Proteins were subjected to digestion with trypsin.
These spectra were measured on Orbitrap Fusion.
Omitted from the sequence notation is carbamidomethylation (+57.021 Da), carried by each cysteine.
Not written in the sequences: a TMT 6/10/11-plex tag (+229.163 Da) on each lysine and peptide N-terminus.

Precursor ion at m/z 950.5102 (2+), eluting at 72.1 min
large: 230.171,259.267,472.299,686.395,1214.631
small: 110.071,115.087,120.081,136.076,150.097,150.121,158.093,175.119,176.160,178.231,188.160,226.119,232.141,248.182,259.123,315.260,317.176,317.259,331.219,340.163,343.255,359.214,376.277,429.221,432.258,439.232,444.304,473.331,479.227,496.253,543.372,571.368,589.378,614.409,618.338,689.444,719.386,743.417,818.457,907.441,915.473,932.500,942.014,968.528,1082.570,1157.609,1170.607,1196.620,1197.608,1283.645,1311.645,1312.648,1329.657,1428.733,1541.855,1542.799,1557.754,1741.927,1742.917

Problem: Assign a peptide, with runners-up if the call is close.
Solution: LEVN[Deamidated]GPQNVTWSLGR
Match confidence: secure, 99%

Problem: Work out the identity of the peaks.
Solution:
mz,ion
158.093,y1-NH3
175.119,y1
226.119,int PQ
230.171,tag ion
232.141,y2
315.260,a1
340.163,int PQN
343.255,b1
432.258,y4
439.232,int PQNV
444.304,a2
472.299,b2
543.372,a3
571.368,b3
618.338,y5
686.395,b4
719.386,y6
743.417,b5
818.457,y7
915.473,y8-NH3
932.500,y8
968.528,b7
1082.570,b8
1157.609,y10
1196.620,y11-H2O
1197.608,y11-NH3
1214.631,y11
1311.645,y12-H2O
1312.648,y12-H2O isotope
1329.657,y12
1428.733,y13